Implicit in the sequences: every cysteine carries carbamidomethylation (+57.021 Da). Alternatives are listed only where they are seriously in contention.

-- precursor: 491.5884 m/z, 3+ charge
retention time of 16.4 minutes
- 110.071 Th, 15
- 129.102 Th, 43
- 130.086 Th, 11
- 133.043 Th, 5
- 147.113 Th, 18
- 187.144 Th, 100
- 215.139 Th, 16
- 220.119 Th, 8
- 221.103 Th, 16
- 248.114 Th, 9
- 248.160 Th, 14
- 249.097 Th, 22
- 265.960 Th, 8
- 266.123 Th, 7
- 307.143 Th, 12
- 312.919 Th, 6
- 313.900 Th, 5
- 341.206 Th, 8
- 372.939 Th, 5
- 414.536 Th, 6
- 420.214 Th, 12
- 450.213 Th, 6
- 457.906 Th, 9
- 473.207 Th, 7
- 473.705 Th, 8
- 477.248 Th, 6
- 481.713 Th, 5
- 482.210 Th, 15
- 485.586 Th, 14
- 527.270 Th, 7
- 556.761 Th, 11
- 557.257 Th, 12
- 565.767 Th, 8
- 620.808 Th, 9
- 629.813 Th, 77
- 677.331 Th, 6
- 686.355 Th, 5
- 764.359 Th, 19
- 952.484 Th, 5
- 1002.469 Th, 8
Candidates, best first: {"TIKQTHSQELCK": 0.99}
Formula: C61H105N19O21S
Calculated mass: 1471.7453 Da
Explained intensity: 72%
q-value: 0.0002
Source protein: Kinesin-like protein KIF11 (KIF11, P52732)
Protein's organism: Homo sapiens
Observed mass: 1471.743 Da
Stretches of unproven order: T5-H6, Q8-E9
Labelled peaks: 187.144 [a2]; 629.813 [y10^2]; 129.102 [y1-H2O]; 764.359 [y6]; 147.113 [y1]; 215.139 [b2]; 110.071 [H immonium]; 485.586 [precursor-H2O^3]; 557.257 [y9-NH3^2]; 420.214 [y10^3]; 307.143 [y2]; 130.086 [y1-NH3]; 556.761 [y9-H2O^2]; 620.808 [y10-H2O^2]; 457.906 [y11^3]; 565.767 [y9^2]; 1002.469 [y8]; 527.270 [b9^2]; 677.331 [y5]; 133.043 [C(cam) immonium]; 686.355 [y11^2]

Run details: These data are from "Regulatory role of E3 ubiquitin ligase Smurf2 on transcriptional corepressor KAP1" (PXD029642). The material is from Homo sapiens. The study asks how the E3 ubiquitin ligase SMURF2 binds, ubiquitinates and regulates the transcriptional corepressor KAP1. FLAG-KAP1 was co-expressed in HEK293T cells with wild-type SMURF2, catalytically inactive SMURF2 (CG) or an empty MYC vector. FLAG-KAP1 complexes were immunoprecipitated and analysed by mass spectrometry to define the KAP1 interactome and its ubiquitination. Sample details: strain: HEK293T; material: cells; genotype: FLAG-KAP1 overexpression. Enzyme: trypsin. Instrument used: Q Exactive. Fragmentation used: HCD.